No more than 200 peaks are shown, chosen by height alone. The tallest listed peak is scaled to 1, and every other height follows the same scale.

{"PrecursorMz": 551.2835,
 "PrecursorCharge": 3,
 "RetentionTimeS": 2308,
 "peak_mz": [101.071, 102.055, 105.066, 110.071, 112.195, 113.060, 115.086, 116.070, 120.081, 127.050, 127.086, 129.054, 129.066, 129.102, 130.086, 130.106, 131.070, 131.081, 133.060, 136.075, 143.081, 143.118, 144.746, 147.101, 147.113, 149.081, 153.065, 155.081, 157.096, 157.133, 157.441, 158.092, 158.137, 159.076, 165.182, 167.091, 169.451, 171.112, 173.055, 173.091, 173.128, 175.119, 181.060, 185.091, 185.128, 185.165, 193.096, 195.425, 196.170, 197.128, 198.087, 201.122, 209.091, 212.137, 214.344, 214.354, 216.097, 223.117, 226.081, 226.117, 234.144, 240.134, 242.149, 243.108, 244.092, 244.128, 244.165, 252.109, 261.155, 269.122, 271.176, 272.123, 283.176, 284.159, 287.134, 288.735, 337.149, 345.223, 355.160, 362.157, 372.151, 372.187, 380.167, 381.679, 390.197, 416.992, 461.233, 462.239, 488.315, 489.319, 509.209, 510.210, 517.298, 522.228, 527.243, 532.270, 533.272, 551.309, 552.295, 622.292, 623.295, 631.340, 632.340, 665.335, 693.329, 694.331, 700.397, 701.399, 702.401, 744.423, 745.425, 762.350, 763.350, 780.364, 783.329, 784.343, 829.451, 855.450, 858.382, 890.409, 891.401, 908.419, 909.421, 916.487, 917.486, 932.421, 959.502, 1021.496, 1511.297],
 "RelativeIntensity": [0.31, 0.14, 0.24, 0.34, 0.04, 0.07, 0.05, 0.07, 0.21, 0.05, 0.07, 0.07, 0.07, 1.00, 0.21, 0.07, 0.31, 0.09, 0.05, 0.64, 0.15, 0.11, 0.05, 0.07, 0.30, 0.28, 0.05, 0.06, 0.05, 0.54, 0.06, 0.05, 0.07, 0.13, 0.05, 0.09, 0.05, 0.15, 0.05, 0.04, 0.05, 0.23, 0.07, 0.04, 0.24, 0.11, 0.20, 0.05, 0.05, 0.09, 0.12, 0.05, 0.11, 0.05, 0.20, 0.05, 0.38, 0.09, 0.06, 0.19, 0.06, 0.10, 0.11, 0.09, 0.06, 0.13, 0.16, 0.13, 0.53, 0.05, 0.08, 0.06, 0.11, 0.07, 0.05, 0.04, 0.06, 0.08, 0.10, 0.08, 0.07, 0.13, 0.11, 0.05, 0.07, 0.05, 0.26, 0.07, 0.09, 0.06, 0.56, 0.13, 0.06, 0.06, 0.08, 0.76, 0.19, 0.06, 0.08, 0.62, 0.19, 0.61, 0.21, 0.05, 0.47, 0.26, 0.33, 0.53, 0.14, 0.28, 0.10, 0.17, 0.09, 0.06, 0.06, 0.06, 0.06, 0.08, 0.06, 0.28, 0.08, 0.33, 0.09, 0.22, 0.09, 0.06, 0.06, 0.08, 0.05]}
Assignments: y1-18 = 129.10, y5 = 532.27, b5 = 622.29, y6 = 631.34, b4 = 509.21, y2 = 261.16, b6 = 693.33, Imm-H = 110.07, b8 = 908.42, Imm-Q = 101.07, y1 = 147.11, b8-18 = 890.41, y7 = 744.42, y4 = 461.23, b6 M+1 = 694.33, y1-17 = 130.09, y6 M+1 = 632.34, y5 M+1 = 533.27, b5 M+1 = 623.30, b7-18 = 762.35, Imm-E = 102.06, y3-18 = 372.19, b4 M+1 = 510.21, y2-17 = 244.13, b2 = 252.11, int VAA = 242.15, b3 = 380.17, y7 M+1 = 745.43, y2^2 = 131.08, b8 M+1 = 909.42, b7-18 M+1 = 763.35, b3-18 = 362.16, b9 = 1021.50, y8-17 = 855.45, b8-17 = 891.40, y1-18 M+1 = 130.11, int NQE = 372.15, y4 M+1 = 462.24, y3 = 390.20, int AAE = 272.12, b7 = 780.36, a6 = 665.34, int ASQ = 287.13, int ASQ-18 = 269.12, b7-18^2 = 381.68
Best hit: HNQELASQLVAAENK (confidence 99%)
Modifications: none
Precursor mass error: -2.3 ppm
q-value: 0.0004
From protein: Centrosomal protein of 57 kDa (Cep57, Q8CEE0)
Protein positions: 125-139
Species: Mus musculus
Order not shown by the fragments: H1-N2

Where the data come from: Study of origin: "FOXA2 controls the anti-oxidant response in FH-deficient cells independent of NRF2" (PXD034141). The sample was obtained from Mus musculus. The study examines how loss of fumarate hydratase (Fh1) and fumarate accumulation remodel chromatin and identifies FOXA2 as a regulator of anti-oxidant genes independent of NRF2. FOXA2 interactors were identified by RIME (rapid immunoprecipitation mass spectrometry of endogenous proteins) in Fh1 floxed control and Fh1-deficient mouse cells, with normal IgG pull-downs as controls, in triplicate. Conditions of this sample: strain: Fh1fl/fl cell line; material: cells; genotype: wild type (Fh1 floxed); time: 48 hours culture; extract: RIME immunoprecipitation, on-bead tryptic digest. The digest was prepared with trypsin. Instrument = Q Exactive HF; fragmentation = HCD.